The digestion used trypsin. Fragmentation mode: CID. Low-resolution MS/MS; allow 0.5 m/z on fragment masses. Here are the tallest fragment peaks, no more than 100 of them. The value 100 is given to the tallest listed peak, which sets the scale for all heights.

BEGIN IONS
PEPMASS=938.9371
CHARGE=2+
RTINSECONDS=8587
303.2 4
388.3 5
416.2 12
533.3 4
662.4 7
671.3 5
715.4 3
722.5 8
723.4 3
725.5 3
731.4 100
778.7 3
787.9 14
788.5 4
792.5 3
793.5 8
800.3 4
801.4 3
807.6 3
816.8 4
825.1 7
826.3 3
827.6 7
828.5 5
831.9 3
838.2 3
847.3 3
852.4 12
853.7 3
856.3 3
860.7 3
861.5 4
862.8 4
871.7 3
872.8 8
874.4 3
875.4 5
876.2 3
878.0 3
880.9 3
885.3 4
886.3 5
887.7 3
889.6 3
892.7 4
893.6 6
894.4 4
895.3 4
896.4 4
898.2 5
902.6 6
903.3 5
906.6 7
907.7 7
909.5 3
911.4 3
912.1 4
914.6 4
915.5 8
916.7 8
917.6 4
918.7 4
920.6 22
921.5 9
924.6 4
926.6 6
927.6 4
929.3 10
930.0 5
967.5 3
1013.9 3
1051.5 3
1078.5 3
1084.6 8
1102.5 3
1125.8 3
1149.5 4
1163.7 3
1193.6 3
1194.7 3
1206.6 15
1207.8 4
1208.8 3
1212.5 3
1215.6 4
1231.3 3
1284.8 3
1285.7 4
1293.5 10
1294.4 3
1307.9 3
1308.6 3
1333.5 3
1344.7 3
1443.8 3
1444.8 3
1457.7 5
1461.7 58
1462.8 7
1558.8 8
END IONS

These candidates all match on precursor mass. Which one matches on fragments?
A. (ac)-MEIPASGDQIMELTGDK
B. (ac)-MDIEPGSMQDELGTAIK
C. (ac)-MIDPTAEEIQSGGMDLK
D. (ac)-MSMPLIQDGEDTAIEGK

Answer: A

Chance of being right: 0.99
Peak identities: 731.4 (y14++); 1461.7 (y14+); 1206.6 (y11+); 787.9 (y15++); 416.2 (b3+); 852.4 (y16++); 1293.5 (y12+); 1084.6 (b10+); 1558.8 (b14+); 722.5 (y14-H2O++); 793.5 (y7+); 1462.8 (y14+ M+1); 662.4 (y6+); 906.6 (y8+); 388.3 (a3+); 1457.7 (b13+); 671.3 (b6+); 1215.6 (b11+); 303.2 (b2+); 533.3 (y5+); 1443.8 (y14-H2O+); 1344.7 (b12+); 1294.4 (y12+ M+1); 1444.8 (y14-H2O+ M+1)